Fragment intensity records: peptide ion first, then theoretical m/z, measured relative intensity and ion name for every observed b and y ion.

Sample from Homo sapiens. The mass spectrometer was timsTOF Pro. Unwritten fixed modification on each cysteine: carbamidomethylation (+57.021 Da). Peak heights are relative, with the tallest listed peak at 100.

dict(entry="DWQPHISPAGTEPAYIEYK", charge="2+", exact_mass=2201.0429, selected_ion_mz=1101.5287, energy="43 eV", Mz=np.array([430.172, 552.303, 664.284, 777.368, 1113.546, 1338.658]), ab=np.array([88, 19, 85, 52, 87, 100]), ion=["b3", "y4", "b5", "b6", "y9", "y12"])

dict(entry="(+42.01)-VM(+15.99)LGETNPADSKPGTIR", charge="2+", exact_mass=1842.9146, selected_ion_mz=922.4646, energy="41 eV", Mz=np.array([289.122, 389.251, 402.206, 446.272, 459.227, 543.325, 588.270, 689.317, 758.452, 803.360, 873.479, 900.413, 944.516, 1041.569, 1086.477, 1155.612, 1256.659, 1301.604, 1442.723]), ab=np.array([98, 49, 27, 62, 51, 100, 26, 50, 62, 24, 46, 11, 36, 54, 43, 27, 68, 44, 54]), ion=["b2", "y3", "b3", "y4", "b4", "y5", "b5", "b6", "y7", "b7", "y8", "b8", "y9", "y10", "b10", "y11", "y12", "b12", "y14"])

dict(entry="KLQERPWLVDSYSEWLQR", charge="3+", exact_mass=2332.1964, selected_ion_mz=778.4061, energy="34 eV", Mz=np.array([303.178, 416.262, 469.764, 499.287, 526.306, 575.840, 602.341, 633.354, 641.807, 676.870, 731.383, 758.401, 818.416, 839.915, 938.521, 981.479, 982.487, 1016.020, 1046.516, 1051.605, 1068.511, 1080.050, 1103.058, 1183.538, 1395.690]), ab=np.array([31, 20, 69, 45, 47, 56, 35, 70, 82, 55, 100, 69, 34, 93, 9, 8, 39, 37, 50, 18, 19, 42, 69, 8, 17]), ion=["y2", "y3", "b7++", "b4", "b8++", "b9++", "y4", "b10++", "y10++", "b11++", "y5", "b12++", "y6", "y13++", "b7", "y7", "y15++", "b16++", "y16++", "b8", "y8", "b17++", "y17++", "y9", "y11"])

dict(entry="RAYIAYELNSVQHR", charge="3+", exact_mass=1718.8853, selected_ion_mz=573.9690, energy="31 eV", Mz=np.array([312.178, 313.672, 369.700, 391.209, 427.236, 434.222, 440.236, 504.293, 539.305, 573.289, 575.330, 591.301, 626.337, 738.393, 740.380, 853.464, 867.436, 980.520, 982.506, 1094.563]), ab=np.array([19, 22, 26, 44, 20, 30, 46, 33, 39, 24, 100, 12, 78, 62, 54, 43, 51, 4, 23, 8]), ion=["y2", "y5++", "b6++", "b3", "y7++", "b7++", "y3", "b4", "y4", "y9++", "b5", "b10++", "y5", "b6", "y6", "y7", "b7", "b8", "y8", "b9"])